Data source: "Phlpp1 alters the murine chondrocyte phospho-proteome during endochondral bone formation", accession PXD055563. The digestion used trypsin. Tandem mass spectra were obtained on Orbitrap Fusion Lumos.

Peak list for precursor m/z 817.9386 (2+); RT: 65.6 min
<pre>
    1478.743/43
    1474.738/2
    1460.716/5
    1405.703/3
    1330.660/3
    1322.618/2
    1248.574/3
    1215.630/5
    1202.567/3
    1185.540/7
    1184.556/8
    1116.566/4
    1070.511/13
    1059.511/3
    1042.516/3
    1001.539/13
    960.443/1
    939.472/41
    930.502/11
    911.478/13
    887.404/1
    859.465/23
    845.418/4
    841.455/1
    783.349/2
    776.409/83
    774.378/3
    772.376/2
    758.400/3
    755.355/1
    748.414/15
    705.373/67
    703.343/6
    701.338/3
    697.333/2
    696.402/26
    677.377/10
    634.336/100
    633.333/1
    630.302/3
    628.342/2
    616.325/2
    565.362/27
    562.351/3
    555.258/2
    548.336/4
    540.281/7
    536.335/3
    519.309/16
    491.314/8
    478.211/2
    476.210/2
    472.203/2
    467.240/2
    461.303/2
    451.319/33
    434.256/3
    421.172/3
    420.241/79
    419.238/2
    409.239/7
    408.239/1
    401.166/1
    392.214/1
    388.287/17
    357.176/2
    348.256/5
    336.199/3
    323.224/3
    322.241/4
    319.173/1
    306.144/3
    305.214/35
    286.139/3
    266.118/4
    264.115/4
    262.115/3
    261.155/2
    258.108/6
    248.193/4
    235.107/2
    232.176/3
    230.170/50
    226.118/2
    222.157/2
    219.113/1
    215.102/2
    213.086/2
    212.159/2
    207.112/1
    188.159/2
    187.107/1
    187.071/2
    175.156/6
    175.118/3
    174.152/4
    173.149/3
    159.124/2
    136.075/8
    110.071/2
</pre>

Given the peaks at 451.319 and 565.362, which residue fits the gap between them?
The observed gap, 114.043, agrees with the residue mass of asparagine (N), 114.043.

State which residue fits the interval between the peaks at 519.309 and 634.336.
The interval measures 115.027 and matches aspartate (D), residue mass 115.027.

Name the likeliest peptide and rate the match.
1. (+304.21)-DVDAAYMNK(+304.21) [99%]

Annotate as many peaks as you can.
Y immonium at 136.075, int DA at 187.071, int VD-CO at 187.107, int AY-CO at 207.112, int VD at 215.102, int AY at 235.107, int DAA at 258.108, int VDA at 286.139, whole tag at 305.214, int AAY at 306.144, int VDAA at 357.176, b_1 at 420.241, int DAAY at 421.172, y_1 at 451.319, a_2 at 491.314, b_2 at 519.309, y_2-NH3 at 548.336, y_2 at 565.362, b_3-H2O at 616.325, b_3 at 634.336, a_4 at 677.377, y_3 at 696.402, b_4 at 705.373, a_5 at 748.414, b_5-H2O at 758.400, b_5 at 776.409, y_4-H2O at 841.455, y_4 at 859.465, a_6 at 911.478, y_5 at 930.502, b_6 at 939.472, y_6 at 1001.539, a_7 at 1042.516, b_7 at 1070.511, y_7 at 1116.566, b_8 at 1184.556, y_8 at 1215.630

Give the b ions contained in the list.
b1, b2, b3, b4, b5, b6, b7 and b8.

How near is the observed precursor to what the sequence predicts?
Since the calculated m/z is 817.9388, the error works out to -0.3 ppm.

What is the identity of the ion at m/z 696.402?
m/z 696.402 corresponds to y_3, i.e. the last 3 residues (MNK), charge 1+.